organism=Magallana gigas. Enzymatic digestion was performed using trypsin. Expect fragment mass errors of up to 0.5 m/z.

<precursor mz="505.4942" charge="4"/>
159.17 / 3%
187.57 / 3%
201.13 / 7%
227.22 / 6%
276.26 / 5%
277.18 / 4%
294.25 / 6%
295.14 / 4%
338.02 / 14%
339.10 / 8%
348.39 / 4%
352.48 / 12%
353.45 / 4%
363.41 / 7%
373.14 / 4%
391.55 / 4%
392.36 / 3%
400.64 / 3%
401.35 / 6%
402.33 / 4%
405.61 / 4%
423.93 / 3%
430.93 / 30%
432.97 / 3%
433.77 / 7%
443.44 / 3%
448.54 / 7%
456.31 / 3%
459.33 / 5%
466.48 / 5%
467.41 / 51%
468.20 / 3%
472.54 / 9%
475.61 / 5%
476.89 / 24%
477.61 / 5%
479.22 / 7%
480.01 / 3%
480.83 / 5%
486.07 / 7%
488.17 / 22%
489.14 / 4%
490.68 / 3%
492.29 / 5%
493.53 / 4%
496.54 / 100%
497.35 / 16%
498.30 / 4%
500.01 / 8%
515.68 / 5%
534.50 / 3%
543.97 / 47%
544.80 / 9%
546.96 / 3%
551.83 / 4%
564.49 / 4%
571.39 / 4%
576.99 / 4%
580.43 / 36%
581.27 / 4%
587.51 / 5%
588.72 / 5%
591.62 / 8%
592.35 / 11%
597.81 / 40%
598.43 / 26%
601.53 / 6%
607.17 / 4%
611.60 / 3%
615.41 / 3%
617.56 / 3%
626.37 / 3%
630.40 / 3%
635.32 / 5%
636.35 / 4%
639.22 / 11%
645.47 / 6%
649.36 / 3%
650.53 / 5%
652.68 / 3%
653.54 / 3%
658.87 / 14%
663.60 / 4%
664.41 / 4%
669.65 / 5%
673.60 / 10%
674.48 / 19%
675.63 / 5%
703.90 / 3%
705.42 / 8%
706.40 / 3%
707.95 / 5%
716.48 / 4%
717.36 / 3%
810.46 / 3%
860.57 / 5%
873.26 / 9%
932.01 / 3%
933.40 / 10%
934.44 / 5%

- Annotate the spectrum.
  b8^2 467.41 | y9^2 543.97 | y15^3 597.81 | b10^2 580.43 | y7^2 430.93 | y4 488.17 | y6 674.48 | y11^2 658.87 | y6^2 or a3 338.02 | b6^2 352.48 | b8 933.40 | b11^2 673.60 | b15^2 873.26 | b8 13C 934.44 | y6 13C 675.63 | y7 860.57 | y5 587.51 | y4 13C 489.14 | Imm-W 159.17

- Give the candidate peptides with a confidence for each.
  DIHHEADDPEWSVNVKK
ID confidence: 0.99

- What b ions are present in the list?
  b6, b8, b10, b11 and b15.

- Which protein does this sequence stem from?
  Vitellogenin (A0A8W8LNZ3), residues 128 to 144 (not unique: other genes encoding it, 2).

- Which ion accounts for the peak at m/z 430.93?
  What appears at m/z 430.93 is y7^2, namely the last 7 residues (WSVNVKK), charge 2+.

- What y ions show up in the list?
  y4, y5, y6, y7, y9, y11 and y15.